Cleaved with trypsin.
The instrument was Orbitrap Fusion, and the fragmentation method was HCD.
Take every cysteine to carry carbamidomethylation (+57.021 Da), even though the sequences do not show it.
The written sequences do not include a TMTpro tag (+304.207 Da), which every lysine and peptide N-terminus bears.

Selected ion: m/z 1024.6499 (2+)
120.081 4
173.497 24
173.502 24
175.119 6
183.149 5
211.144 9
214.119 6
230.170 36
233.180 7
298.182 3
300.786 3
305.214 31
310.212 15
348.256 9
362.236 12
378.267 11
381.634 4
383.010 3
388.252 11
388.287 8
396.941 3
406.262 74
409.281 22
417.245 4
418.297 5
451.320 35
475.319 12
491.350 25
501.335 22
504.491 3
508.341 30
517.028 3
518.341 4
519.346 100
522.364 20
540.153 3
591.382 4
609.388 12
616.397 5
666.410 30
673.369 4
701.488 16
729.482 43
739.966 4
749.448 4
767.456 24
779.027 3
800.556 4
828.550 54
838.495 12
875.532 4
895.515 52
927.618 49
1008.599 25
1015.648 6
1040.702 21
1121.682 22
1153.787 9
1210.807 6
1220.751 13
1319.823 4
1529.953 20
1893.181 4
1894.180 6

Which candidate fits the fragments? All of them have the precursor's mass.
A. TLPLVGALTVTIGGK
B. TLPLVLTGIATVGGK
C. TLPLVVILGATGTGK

Choice C (TLPLVVILGATGTGK).

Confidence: 99%
Interpreted peaks:
- LP-28 internal, 183.149
- LP internal, 211.144
- cleaved tag, 305.214
- PLV internal, 310.212
- a1, 378.267
- b1, 406.262
- PLVV internal, 409.281
- y1, 451.320
- a2, 491.350
- b2-18, 501.335
- y2, 508.341
- b2, 519.346
- PLVVI internal, 522.364
- y3-18, 591.382
- y3, 609.388
- b3, 616.397
- y4, 666.410
- a4, 701.488
- b4, 729.482
- y5-18, 749.448
- y5, 767.456
- a5, 800.556
- b5, 828.550
- y6, 838.495
- y7, 895.515
- b6, 927.618
- y8, 1008.599
- precursor-18^2+, 1015.648
- b7, 1040.702
- y9, 1121.682
- b8, 1153.787
- b9, 1210.807
- y10, 1220.751
- y11, 1319.823
- y13, 1529.953